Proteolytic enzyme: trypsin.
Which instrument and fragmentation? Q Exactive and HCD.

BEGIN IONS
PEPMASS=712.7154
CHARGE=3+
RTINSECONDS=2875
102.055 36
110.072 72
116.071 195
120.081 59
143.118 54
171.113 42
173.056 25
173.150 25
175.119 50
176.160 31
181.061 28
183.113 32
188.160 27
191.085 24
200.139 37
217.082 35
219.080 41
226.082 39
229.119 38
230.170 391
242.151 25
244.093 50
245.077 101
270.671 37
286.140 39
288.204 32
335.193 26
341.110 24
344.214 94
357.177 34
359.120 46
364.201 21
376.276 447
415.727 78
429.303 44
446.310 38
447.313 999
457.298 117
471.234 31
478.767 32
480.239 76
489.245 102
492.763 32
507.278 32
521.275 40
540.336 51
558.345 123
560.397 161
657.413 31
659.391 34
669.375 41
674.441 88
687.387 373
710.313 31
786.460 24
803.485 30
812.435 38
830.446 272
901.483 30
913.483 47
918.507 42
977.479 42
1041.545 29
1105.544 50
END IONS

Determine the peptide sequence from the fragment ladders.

A neutral mass of 2135.124 Da follows from the precursor at m/z 712.7154 with charge 3+.

In the y series, reading runs from the C-terminus and begins at water plus a proton (19.018):
y1 376.276: +357.258 = K(+229.16)
y2 447.313: +71.037 = A
y3 560.397: +113.084 = L/I
y4 674.441: +114.044 = N
y5 803.485: +129.044 = E
y6 918.507: +115.022 = D
Step from the final y ion to the whole peptide (MH+): 1217.62 = an unread stretch

b series | from N-terminus | start H+ (1.007):
b1 344.214: +343.207 = N with the terminal +229.16
b2 457.298: +113.084 = L/I
b3 558.345: +101.047 = T
b4 687.387: +129.042 = E
b5 830.446: +143.059 = E(+14.02)
b6 977.479: +147.033 = M(+15.99)
b? 1105.544: +128.065 = a gap that could be Q, or A + G

b 1105.544 plus y 918.507 differs from the neutral mass plus two protons by 113.09 = L/I

That gives (+229.16)-NLTEE(+14.02)M(+15.99)(128.065 Da)LDENLAK(+229.16); these steps do not settle the rest. L stands for leucine or isoleucine, which have the same mass.

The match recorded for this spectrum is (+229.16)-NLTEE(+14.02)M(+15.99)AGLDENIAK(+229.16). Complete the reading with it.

The gap of 128.065 is AG, calculated 128.059.
Whole peptide: calculated 2135.119 Da, measured 2135.124.

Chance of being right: 0.90
Interpreted peaks: 376.276 y1; 447.313 y2; 560.397 y3; 674.441 y4; 803.485 y5; 918.507 y6; 344.214 b1; 457.298 b2; 558.345 b3; 687.387 b4; 830.446 b5; 977.479 b6; 1105.544 b8; 657.413 y4-NH3; 786.460 y5-NH3; 901.483 y6-NH3; 540.336 b3-H2O; 669.375 b4-H2O; 812.435 b5-H2O; 913.483 b6-CH4SO; 1041.545 b8-CH4SO; 429.303 a2; 659.391 a4; 143.118 int(GL-CO); 171.113 int(GL); 191.085 int(M(+15.99)A-CO); 217.082 int(DE-CO); 219.080 int(M(+15.99)A); 226.082 int(EN-H2O); 229.119 int(LD); 242.151 int(AGL); 244.093 int(EN); 245.077 int(DE); 286.140 int(GLD); 341.110 int(DEN-H2O); 357.177 int(ENI); 359.120 int(DEN); 102.055 immonium E; 230.170 cleaved tag